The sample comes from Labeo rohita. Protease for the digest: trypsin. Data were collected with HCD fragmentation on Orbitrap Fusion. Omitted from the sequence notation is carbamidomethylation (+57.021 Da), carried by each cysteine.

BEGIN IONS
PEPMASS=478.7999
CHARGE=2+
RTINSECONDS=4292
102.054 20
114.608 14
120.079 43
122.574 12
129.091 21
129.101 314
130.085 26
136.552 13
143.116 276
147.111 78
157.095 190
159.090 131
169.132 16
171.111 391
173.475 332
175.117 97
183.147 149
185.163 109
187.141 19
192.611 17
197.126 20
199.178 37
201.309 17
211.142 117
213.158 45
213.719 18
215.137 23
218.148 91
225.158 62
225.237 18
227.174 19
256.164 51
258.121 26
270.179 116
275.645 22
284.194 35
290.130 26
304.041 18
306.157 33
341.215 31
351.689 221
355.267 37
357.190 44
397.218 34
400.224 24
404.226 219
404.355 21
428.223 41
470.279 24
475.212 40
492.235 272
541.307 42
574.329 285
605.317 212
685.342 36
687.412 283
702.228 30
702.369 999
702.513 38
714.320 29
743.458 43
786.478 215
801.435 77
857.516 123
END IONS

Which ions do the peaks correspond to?
147.11  y1 +K
218.15  y2 +A
404.23  y3 +W
574.33  y5 +GI
687.41  y6 +L
786.48  y7 +V
857.52  y8 +A
171.11  b2 +VA
270.18  b3 +V
129.10  y1-H2O
130.09  y1-NH3
143.12  a2
470.28  precursor-NH3^2
284.19  internal AVL
341.22  internal AVLG
357.19  internal GIW
428.22  internal GIWA
159.09  Imm-W

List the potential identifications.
{"VAVLGIWAK": "firm, 99%"}
Probable co-eluting peptide: GVVPLWMR, 2+, precursor 479.27. Ions: b2 157.10, y1 175.12, b3 256.16, y2 306.16, y3 492.24, y4 605.32, y5 702.37, y6 801.44